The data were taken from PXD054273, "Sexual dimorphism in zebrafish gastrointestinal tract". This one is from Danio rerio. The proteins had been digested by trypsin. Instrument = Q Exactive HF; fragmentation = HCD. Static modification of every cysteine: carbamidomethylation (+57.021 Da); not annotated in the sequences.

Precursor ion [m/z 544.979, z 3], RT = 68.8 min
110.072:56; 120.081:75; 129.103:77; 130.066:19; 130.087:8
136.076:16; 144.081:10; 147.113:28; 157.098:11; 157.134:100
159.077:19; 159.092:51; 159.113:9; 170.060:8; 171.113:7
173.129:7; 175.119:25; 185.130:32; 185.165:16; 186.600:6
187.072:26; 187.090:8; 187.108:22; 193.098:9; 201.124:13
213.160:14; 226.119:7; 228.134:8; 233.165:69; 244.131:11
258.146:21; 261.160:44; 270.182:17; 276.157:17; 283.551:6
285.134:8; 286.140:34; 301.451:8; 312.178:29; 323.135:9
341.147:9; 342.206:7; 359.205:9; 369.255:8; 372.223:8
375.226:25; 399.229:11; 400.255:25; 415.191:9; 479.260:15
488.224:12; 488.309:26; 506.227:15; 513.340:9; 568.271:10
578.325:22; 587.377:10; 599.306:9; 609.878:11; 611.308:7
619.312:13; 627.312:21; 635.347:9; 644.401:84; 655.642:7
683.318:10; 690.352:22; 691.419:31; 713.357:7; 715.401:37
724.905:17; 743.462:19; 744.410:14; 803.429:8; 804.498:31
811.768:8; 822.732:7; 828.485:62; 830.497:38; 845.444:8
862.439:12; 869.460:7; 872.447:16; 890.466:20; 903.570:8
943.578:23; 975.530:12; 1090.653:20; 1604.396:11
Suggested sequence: ALDDKFLSVGVIVEK
Probability: 99%
Modified residues: none
Chemical formula: C75H125N17O23
Share of listed intensity explained: 43%
Protein's organism: Danio rerio
Observed mass: 1631.915 Da
Fragment matches: {"147.11": "y1 +K", "276.16": "y2 +E", "375.23": "y3 +V", "488.31": "y4 +I", "587.38": "y5 +V", "644.40": "y6 +G", "743.46": "y7 +V", "830.50": "y8 +S", "943.58": "y9 +L", "1090.65": "y10 +F", "609.88": "y11 2+ +K", "724.91": "y13 2+ +DD", "185.13": "b2 +AL", "690.35": "b6", "803.43": "b7 +L", "890.47": "b8 +S", "129.10": "y1-H2O", "130.09": "y1-NH3", "258.15": "y2-H2O", "130.07": "y2-NH3 2+", "872.45": "b8-H2O", "157.13": "a2", "226.12": "int SVG-H2O", "244.13": "int SVG", "270.18": "int GVI", "342.21": "int IVE", "506.23": "int DDKF", "120.08": "imm(F)"}